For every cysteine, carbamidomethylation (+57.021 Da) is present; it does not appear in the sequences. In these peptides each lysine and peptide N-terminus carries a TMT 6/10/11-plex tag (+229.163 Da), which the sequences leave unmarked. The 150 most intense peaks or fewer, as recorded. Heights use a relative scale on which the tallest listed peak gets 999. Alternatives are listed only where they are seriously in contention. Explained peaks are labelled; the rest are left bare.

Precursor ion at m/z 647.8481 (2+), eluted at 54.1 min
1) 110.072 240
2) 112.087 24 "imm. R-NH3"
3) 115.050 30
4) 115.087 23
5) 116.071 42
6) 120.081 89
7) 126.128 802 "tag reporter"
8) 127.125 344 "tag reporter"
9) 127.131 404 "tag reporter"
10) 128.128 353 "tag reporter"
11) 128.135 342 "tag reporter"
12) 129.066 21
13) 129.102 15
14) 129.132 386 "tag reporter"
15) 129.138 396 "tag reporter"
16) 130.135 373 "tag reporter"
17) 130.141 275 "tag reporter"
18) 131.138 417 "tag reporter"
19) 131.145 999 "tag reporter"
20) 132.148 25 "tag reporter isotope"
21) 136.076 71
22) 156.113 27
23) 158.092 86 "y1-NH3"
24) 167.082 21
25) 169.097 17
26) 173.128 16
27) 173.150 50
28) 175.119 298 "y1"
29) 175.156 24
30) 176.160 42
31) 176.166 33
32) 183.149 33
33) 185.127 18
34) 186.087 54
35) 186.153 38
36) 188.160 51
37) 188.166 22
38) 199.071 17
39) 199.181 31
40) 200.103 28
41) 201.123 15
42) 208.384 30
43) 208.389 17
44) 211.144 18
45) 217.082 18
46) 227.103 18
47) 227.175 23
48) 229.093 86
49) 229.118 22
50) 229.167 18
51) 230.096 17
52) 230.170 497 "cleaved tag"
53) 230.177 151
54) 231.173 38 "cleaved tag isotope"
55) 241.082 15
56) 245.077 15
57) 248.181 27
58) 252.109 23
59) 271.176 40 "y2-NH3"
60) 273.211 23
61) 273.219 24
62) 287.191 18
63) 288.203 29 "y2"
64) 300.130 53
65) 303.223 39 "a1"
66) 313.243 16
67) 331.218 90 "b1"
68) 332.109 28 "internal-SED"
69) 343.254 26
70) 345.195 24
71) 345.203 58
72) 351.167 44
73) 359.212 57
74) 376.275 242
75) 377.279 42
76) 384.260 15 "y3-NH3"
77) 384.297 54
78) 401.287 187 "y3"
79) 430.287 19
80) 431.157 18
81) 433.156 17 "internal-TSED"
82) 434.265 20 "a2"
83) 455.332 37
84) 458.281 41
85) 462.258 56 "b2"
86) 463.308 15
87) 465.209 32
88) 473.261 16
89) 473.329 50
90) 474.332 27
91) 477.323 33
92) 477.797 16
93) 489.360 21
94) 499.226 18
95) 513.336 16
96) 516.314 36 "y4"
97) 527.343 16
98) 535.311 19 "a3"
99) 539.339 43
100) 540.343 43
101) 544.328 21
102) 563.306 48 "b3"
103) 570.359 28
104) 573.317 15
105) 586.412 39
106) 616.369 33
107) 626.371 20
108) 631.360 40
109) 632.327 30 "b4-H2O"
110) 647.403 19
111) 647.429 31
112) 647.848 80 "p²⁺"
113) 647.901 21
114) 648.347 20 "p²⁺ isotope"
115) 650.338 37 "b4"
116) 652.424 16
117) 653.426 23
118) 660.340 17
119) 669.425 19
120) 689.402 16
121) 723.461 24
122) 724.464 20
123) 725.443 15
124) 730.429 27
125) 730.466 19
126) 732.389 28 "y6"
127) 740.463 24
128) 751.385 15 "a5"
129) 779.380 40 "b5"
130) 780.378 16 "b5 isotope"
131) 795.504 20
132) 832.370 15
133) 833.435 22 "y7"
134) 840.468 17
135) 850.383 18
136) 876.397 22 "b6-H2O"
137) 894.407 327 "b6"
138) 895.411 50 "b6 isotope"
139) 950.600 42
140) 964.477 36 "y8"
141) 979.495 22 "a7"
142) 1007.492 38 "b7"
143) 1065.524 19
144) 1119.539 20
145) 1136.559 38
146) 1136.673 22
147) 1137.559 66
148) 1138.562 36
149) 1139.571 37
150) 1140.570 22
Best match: TMTSEDLLR [99%]
Chemical formula: C51[13C]4H96N13[15N]O19S | Matched intensity: 68% | Bond coverage: 8 of 8 | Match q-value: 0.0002 | Protein match: UDP-glucuronosyltransferase 2A3 (UGT2A3, Q6UWM9) | Protein's organism: Homo sapiens | Stretches of unproven order: none

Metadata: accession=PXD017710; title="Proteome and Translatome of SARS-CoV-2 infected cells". This one is from Homo sapiens. Sample details: run type: fraction series; material: cells; fraction: 3. Proteins were digested with trypsin. Instrument: Q Exactive HF; fragmentation: HCD.